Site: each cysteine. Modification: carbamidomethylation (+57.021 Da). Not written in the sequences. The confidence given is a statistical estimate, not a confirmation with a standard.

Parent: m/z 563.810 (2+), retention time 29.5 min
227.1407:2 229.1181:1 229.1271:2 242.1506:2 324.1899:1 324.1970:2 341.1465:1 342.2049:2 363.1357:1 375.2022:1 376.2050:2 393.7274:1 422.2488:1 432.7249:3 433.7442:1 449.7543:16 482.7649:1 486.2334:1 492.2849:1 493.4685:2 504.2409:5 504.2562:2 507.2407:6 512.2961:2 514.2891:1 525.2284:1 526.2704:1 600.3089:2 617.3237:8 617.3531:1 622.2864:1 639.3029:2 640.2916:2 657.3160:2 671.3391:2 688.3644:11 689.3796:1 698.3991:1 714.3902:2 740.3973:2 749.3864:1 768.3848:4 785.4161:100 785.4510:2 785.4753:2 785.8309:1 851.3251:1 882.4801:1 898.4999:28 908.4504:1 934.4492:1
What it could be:
* EVLPALENNK - confident, 99%
Formula: C49H83N13O17; Explained intensity: 75%; Bond coverage: 6 of 9; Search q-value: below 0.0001; Species: Homo sapiens
Assignments: 785.4161 (y7), 898.4999 (y8), 449.7543 (y8++), 688.3644 (y6), 617.3237 (y5), 504.2409 (y4), 768.3848 (y7-NH3), 671.3391 (y6-NH3), 342.2049 (b3), 375.2022 (y3), 229.1181 (b2), 492.2849 (b5-H2O), 324.1899 (b3-H2O), 486.2334 (y4-H2O)

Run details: The sample analysed here came from Homo sapiens. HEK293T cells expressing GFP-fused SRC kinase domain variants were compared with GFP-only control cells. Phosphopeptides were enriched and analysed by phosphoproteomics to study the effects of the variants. Experimental condition: strain: HEK293T; material: cell lysate; extract: TiO2 phosphopeptide enrichment. The peptides result from digestion with trypsin.